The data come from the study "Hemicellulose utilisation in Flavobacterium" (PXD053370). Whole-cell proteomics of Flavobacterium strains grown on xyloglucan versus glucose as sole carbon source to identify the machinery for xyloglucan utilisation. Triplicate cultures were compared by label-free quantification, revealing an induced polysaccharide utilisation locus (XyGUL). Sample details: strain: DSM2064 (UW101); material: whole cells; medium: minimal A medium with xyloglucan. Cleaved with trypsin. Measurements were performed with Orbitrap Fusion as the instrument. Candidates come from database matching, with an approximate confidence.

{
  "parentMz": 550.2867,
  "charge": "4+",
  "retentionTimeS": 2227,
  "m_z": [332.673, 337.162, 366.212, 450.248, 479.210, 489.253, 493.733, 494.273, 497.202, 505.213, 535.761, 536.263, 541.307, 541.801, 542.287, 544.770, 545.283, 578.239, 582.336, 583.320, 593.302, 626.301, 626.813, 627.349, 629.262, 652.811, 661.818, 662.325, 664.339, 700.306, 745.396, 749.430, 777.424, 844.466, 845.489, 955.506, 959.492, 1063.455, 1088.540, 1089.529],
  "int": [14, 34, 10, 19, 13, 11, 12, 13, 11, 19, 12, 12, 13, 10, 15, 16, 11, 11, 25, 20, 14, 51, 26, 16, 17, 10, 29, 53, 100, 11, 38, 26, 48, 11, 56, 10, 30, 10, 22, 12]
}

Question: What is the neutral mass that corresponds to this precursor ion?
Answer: Neutral mass = 4 × (m/z − 1.00728) = 2197.118 Da.

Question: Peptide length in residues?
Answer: Peptide length = 19 residues.

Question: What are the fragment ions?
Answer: 582.34 y5; 745.40 y6 +Y; 844.47 y7 +V; 959.49 y8 +D; 1088.54 y9 +E; 544.77 y9++; 626.30 y10++ +Y; 661.82 y11++ +A; 337.16 b3 +AQH; 450.25 b4 +L; 664.34 b6 +VD; 332.67 b6++; 777.42 b7 +I; 535.76 y9-H2O++; 652.81 y11-H2O++; 749.43 a7; 536.26 y9-H2O++ iso1

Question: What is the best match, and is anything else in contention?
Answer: AQHLVDIVAYEDVYHNAIK
Probability correct: 99%
Competing matches: none close

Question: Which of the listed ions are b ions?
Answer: b3, b4, b6 and b7.

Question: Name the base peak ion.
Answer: The annotation at m/z 664.339 is b6, which stands for the first 6 residues (AQHLVD), charge 1+.

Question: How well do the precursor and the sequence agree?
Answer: The error is +0.4 ppm, given a calculated m/z of 550.2865.

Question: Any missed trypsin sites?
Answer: Missed cleavages: none.